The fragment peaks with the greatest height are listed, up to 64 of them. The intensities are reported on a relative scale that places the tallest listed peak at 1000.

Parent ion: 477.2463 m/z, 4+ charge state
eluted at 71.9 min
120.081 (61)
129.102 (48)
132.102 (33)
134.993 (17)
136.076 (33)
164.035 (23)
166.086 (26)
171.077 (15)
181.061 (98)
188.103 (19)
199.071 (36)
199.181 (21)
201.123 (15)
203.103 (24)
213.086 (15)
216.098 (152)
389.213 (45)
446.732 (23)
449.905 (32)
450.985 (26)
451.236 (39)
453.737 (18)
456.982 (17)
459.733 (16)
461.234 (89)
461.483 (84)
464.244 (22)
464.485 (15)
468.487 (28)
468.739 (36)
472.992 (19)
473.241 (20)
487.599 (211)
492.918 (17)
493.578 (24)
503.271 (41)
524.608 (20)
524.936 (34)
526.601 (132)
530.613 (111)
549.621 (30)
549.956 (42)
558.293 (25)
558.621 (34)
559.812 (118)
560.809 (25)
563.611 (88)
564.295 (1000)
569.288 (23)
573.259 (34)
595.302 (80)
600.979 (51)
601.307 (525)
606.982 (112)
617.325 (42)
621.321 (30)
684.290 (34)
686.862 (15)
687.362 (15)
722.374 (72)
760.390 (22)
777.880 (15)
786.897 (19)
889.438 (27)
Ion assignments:
  132.102 y1
  621.321 y5
  389.213 y6++
  453.737 y7++
  503.271 y8++
  559.812 y9++
  617.325 y10++
  487.599 y12+++
  530.613 y13+++
  564.295 y14+++
  606.982 y15+++
  216.098 b2
  760.390 y6-NH3
  889.438 y7-NH3
  686.862 y11-NH3++
  786.897 y13-NH3++
  199.071 b2-NH3
  188.103 a2
  472.992 precursor-NH3++++
  473.241 precursor-NH3++++ isotope
  687.362 y11-NH3++ isotope
Best hit: SQTEARDLVERCMRVL
ID confidence: 99%
Mods: none; Bond coverage: 11 of 15; Protein: Proteasome subunit beta type-4 (PSMB4, P28070); Protein positions: 206-221; Measured neutral mass: 1904.956 Da; Order not fixed by the main ion series: A5-R6, C12-V15

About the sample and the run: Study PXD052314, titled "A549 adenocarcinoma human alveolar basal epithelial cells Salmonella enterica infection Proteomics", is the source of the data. Species listed for the study: Escherichia coli and Homo sapiens. Sample details: strain: A549; material: cells. A protease was not used on the sample before the peptides were measured. Fragmentation by HCD; spectra measured on Orbitrap Exploris 480.